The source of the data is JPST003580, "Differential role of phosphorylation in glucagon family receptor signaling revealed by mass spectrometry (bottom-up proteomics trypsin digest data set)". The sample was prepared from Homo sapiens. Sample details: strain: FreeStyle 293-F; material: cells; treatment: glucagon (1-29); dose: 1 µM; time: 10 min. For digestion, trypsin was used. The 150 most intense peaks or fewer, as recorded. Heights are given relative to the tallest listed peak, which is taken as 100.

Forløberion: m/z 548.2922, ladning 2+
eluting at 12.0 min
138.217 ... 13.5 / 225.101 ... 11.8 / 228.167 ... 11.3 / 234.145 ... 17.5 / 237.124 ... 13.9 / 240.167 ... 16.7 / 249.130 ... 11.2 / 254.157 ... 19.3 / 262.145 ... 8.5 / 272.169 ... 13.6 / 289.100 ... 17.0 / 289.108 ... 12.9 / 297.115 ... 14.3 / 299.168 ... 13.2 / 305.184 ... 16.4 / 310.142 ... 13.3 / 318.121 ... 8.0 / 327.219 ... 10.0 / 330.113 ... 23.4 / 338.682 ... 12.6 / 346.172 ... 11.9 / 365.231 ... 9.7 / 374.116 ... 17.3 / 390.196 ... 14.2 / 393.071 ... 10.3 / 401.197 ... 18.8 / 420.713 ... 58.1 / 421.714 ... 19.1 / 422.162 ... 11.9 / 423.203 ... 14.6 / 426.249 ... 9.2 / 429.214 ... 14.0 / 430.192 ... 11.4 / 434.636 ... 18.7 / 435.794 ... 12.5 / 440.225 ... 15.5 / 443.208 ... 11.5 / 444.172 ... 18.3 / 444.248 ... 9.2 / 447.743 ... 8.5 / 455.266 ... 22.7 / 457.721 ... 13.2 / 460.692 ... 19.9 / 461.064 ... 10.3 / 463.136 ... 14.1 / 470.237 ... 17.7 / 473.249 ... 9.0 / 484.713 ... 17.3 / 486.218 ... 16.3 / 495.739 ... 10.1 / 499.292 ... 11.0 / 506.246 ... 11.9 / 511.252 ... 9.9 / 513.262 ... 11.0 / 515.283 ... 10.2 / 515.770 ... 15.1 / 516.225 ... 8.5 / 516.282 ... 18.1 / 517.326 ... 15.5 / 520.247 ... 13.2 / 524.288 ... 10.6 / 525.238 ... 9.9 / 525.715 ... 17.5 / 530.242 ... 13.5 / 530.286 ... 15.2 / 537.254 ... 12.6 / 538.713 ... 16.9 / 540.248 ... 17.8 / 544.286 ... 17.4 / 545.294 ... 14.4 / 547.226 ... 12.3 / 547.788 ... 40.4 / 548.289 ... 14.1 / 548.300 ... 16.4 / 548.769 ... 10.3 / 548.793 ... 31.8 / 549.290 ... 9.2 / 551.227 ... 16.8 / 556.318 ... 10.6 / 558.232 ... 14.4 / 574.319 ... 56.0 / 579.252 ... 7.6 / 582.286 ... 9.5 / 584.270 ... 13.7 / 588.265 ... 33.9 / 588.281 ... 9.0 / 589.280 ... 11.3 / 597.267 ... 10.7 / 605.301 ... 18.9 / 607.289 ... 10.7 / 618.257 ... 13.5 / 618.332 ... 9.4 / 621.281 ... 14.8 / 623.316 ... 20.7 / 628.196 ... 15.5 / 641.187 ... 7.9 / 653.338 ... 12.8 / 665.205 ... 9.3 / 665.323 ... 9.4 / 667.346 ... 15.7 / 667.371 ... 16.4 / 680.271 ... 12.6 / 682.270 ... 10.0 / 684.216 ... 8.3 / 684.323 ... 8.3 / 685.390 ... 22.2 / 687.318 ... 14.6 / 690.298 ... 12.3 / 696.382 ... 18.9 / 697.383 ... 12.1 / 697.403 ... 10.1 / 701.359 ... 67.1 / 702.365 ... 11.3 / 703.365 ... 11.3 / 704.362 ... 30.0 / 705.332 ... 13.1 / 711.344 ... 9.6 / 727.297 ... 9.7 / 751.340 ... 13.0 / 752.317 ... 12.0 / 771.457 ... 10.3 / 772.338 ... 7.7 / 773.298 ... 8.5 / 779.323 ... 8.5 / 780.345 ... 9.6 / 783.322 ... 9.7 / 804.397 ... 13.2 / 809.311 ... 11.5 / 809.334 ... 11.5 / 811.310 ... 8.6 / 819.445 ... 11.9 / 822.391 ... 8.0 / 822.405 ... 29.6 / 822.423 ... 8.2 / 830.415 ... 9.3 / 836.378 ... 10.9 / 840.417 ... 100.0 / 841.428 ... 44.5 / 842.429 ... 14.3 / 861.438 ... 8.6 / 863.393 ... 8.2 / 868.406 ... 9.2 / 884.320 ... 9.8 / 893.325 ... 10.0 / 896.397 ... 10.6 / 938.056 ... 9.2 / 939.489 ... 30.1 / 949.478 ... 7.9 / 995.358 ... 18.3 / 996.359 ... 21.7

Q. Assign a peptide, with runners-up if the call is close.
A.
- (cam)-VVHETPAASK, very likely, 85%

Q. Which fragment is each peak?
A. 840.417 y8, 420.713 y8++, 574.319 y6, 939.489 y9, 822.405 y8-H2O, 455.266 y5-H2O, 623.316 b5, 605.301 b5-H2O, 234.145 y2, 305.184 y3, 228.167 a2, 703.365 y7, 556.318 y6-H2O, 365.231 a3, 949.478 b9